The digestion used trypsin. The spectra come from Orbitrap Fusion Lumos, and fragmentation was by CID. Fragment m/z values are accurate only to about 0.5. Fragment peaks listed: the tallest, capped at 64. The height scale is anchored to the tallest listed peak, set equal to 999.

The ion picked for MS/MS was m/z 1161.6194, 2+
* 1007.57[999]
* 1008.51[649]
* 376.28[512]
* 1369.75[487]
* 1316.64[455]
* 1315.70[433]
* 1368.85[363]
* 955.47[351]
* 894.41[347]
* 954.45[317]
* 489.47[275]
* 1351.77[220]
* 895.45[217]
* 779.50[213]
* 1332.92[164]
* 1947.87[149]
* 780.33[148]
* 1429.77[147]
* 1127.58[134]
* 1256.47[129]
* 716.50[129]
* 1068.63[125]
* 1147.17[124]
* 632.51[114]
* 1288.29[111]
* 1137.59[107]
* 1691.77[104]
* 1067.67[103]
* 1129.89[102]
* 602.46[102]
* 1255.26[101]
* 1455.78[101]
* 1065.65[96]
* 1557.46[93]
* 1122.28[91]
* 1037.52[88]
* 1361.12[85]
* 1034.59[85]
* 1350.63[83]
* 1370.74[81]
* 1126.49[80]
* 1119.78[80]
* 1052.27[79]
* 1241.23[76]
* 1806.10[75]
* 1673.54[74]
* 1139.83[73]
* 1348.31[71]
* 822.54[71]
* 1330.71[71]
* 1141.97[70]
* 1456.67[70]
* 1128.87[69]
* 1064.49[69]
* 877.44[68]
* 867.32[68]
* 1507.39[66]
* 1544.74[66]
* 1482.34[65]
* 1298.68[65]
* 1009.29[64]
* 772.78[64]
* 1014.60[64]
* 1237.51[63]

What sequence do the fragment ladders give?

Precursor m/z 1161.6194, charge 2+, neutral mass 2321.224 Da.

The y series is read from the C-terminus and starts from water plus a proton (19.018):
y1 376.28: +357.26 = K(+229.16)
y2 489.47: +113.19 = L/I
y3 602.46: +112.99 = L/I
y4 716.50: +114.04 = N
y 867.32: +150.82 = an open gap
y 954.45: +87.13 = S
y 1067.67: +113.22 = L/I
y 1315.70: +248.03 = perhaps F + T, or M(+15.99) + T (order unknown)
What remains between the final y ion and the whole peptide (MH+)? 1006.53 = an open gap

The b-ion series, read from the N-terminus, with a start of 1.007 (one proton):
b 632.51: +631.50 = an open gap
b 779.50: +146.99 = F
b 894.41: +114.91 = D
b 1007.57: +113.16 = L/I
b 1368.85: +361.28 = an open gap
b 1455.78: +86.93 = S

What the steps support is <gap 631.50>FDL<gap 248.03>LS<gap 150.82>NLLK[+229.1629]; they leave the rest open. Each L may be isoleucine.

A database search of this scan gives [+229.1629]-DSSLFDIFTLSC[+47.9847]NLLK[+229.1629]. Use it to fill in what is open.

[+229.1629]-DSSL accounts for the 631.50 gap (calc. 631.338).
FT accounts for the 248.03 gap (calc. 248.116).
C[+47.9847] accounts for the 150.82 gap (calc. 150.994).
Total: 2321.223 Da calculated, 2321.224 Da from the precursor.

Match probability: 90%
Fragment matches: y1 (376.28), y2 (489.47), y3 (602.46), b4 (632.51), y4 (716.50), y11 2+ (772.78), b5 (779.50), y5 (867.32), b6-NH3 (877.44), b6 (894.41), b6 iso1 (895.45), y6 (954.45), b7 (1007.57), b7 iso1 (1008.51), y7 (1067.67), b9-H2O (1237.51), y9-NH3 (1298.68), y9 (1315.70), b10-H2O (1350.63), b10 (1368.85), b11 (1455.78), b11 iso1 (1456.67)